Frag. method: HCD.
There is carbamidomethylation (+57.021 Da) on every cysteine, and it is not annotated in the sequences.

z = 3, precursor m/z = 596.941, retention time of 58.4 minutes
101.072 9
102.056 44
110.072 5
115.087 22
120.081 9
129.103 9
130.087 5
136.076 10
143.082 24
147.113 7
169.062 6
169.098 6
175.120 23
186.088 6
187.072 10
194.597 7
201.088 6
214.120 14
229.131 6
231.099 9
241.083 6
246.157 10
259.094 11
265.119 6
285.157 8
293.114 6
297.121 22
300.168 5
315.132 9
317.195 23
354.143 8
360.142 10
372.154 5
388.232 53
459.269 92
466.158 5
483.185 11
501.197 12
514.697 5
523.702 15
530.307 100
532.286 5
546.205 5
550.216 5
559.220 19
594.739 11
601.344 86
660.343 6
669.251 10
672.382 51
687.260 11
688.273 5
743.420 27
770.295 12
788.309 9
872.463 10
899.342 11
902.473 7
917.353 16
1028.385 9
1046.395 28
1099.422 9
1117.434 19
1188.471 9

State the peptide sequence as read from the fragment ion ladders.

The precursor ion at m/z 596.941 carries charge 3+, so its neutral mass is 1787.801 Da.

We read the y series from the C-terminus, starting from water plus a proton (19.018):
y1 175.120: +156.102 = R
y2 246.157: +71.037 = A
y3 317.195: +71.038 = A
y4 388.232: +71.037 = A
y5 459.269: +71.037 = A
y6 530.307: +71.038 = A
y7 601.344: +71.037 = A
y8 672.382: +71.038 = A
y9 743.420: +71.038 = A
y10 872.463: +129.043 = E
MH+ minus the last y ion: 916.35 = a gap (residues unknown)

The b ions, taken from the N-terminus, build up from a proton (1.007):
b 187.072: +186.065 = a gap that may be W, or A + D, or E + G (this step gives no order)
b 315.132: +128.060 = Q
b 372.154: +57.022 = G
b 501.197: +129.043 = E
b 687.260: +186.063 = a gap that may be W, or A + D, or E + G (this step gives no order)
b 788.309: +101.049 = T
b 917.353: +129.044 = possibly E
b 1046.395: +129.042 = E
b 1117.434: +71.039 = A
b 1188.471: +71.037 = A

From these steps alone: [gap 186.065]QGE[gap 186.063]T[gap 129.044]EAAAAAAAAR.

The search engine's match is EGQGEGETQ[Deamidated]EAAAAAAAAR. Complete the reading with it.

EG accounts for the 186.065 gap (calc. 186.064).
GE accounts for the 186.063 gap (calc. 186.064).
Q[Deamidated] accounts for the 129.044 gap (calc. 129.043).
Its calculated mass is 1787.792 Da, and the precursor gives 1787.801.

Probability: 99%
Fragment ions:
101.072 → imm Q
102.056 → a1+
115.087 → internal AA-CO
143.082 → internal AA
169.062 → b2-H2O+
175.120 → y1+
186.088 → internal GQ
187.072 → b2+
201.088 → internal EA
214.120 → internal AAA
229.131 → y2-NH3+
231.099 → internal ET
241.083 → internal Q[Deamidated]E-H2O
246.157 → y2+
259.094 → internal Q[Deamidated]E
285.157 → internal AAAA
297.121 → b3-H2O+
300.168 → y3-NH3+
315.132 → b3+
317.195 → y3+
354.143 → b4-H2O+
360.142 → internal ETQ[Deamidated]
372.154 → b4+
388.232 → y4+
459.269 → y5+
483.185 → b5-H2O+
501.197 → b5+
530.307 → y6+
601.344 → y7+
669.251 → b7-H2O+
672.382 → y8+
687.260 → b7+
743.420 → y9+
770.295 → b8-H2O+
788.309 → b8+
872.463 → y10+
899.342 → b9-H2O+
917.353 → b9+
1028.385 → b10-H2O+
1046.395 → b10+
1099.422 → b11-H2O+
1117.434 → b11+
1188.471 → b12+